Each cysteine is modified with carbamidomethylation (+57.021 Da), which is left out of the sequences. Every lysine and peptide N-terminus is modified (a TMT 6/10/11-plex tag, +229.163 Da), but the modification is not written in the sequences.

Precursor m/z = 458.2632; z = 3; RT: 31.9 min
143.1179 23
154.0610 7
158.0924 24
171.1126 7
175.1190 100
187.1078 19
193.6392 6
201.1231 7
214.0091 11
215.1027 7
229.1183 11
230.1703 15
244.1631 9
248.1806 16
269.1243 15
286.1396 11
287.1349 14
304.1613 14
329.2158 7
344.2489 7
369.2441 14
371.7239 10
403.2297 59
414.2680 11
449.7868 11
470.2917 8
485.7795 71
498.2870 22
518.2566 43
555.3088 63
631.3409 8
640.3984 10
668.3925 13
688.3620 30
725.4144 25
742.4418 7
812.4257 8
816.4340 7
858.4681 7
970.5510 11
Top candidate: REGLGLDVER
ID confidence: firm
Modifications: only the fixed ones; Formula: C55[13C]4H102N17[15N]O19; Calculated mass: 1371.7673 Da; Intensity explained: 81%; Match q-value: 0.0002; Measured neutral mass: 1371.768 Da
Annotation:
  175.12 y1
  485.78 b7++
  555.31 b3-NH3
  403.23 y3
  518.26 y4
  688.36 y6
  725.41 b5-NH3
  158.09 y1-NH3
  143.12 internal-GL-CO
  498.29 b2-NH3
  187.11 internal-DV-CO
  230.17 cleaved tag
  287.13 y2-NH3
  304.16 y2
  668.39 b4-NH3
  229.12 internal-LD
  970.55 b7
  286.14 internal-GLD
  371.72 b5++
  631.34 y5
  742.44 b5
  215.10 internal-DV
  201.12 internal-LD-CO
  171.11 internal-GL
  858.47 y8
  193.64 b1++

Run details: Organism: Mus musculus. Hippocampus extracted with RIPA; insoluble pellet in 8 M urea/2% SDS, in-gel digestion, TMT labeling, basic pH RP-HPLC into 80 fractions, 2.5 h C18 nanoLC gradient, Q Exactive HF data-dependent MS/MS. Sample details: run type: fraction series; material: hippocampus; time: 12 months of age; extract: RIPA-insoluble fraction (8 M urea, 2% SDS); tmt mix: wild type and N40K transgenic; fraction: 30. enzyme=trypsin. Instrument = Q Exactive HF; fragmentation = HCD.